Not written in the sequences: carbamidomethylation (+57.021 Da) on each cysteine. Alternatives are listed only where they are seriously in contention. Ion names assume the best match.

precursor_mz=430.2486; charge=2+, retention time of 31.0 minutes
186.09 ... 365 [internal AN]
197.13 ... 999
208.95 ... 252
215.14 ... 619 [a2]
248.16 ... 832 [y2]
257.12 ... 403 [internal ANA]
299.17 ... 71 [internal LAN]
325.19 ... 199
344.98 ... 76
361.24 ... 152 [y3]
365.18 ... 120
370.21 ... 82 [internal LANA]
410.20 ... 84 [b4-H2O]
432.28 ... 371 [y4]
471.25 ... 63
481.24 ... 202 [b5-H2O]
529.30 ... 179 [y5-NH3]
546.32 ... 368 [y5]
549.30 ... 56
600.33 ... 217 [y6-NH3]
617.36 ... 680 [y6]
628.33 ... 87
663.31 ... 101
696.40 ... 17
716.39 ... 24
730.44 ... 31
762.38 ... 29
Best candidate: ELANAITK
How sure: very strong, 99%
Modifications: none; Monoisotopic mass: 858.4811 Da; Precursor error: +1.8 ppm; Intensity explained: 69%; Taxon: Salmo salar; Precursor neutral mass: 858.483 Da; Order not shown by the fragments: E1-L2, T7-K8

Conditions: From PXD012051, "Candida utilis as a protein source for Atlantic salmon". Species sampled: Salmo salar. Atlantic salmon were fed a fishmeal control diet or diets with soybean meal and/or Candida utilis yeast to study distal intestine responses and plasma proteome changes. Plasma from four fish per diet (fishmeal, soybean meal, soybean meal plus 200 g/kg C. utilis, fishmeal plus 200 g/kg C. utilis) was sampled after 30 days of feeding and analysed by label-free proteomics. Recorded for this sample: material: blood plasma. Proteolysis: trypsin. Spectra were acquired on Q Exactive.